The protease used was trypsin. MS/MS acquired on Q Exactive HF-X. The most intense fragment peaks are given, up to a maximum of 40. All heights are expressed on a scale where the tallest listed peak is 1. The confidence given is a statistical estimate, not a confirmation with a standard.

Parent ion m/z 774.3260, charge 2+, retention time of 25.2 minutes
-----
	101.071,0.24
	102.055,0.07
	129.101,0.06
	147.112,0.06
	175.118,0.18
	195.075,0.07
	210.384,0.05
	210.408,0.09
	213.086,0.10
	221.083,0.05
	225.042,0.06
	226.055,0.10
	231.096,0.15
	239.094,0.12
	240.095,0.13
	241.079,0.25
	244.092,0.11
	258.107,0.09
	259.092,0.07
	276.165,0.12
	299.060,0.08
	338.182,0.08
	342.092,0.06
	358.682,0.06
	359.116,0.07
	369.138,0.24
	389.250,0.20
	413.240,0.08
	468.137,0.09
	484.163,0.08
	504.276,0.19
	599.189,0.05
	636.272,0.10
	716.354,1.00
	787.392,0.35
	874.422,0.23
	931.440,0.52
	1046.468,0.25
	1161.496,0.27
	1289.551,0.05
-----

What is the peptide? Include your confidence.
EEQDDGSAPDDITR 0.99

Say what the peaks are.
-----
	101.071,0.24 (immonium Q)
	102.055,0.07 (a1)
	129.101,0.06 (?)
	147.112,0.06 (?)
	175.118,0.18 (y1)
	195.075,0.07 (?)
	210.384,0.05 (?)
	210.408,0.09 (?)
	213.086,0.10 (PD internal)
	221.083,0.05 (?)
	225.042,0.06 (?)
	226.055,0.10 (?)
	231.096,0.15 (a2)
	239.094,0.12 (?)
	240.095,0.13 (EQ-H2O internal)
	241.079,0.25 (b2-H2O)
	244.092,0.11 (QD internal)
	258.107,0.09 (EQ internal)
	259.092,0.07 (b2)
	276.165,0.12 (y2)
	299.060,0.08 (?)
	338.182,0.08 (?)
	342.092,0.06 (?)
	358.682,0.06 (?)
	359.116,0.07 (QDD internal)
	369.138,0.24 (b3-H2O)
	389.250,0.20 (y3)
	413.240,0.08 (?)
	468.137,0.09 (?)
	484.163,0.08 (b4-H2O)
	504.276,0.19 (y4)
	599.189,0.05 (b5-H2O)
	636.272,0.10 (y12-H2O++)
	716.354,1.00 (y6)
	787.392,0.35 (y7)
	874.422,0.23 (y8)
	931.440,0.52 (y9)
	1046.468,0.25 (y10)
	1161.496,0.27 (y11)
	1289.551,0.05 (y12)
-----

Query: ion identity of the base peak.
The m/z 716.354 peak is y6, meaning the last 6 residues (PDDITR), charge 1+.

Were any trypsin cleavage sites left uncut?
No missed cleavages.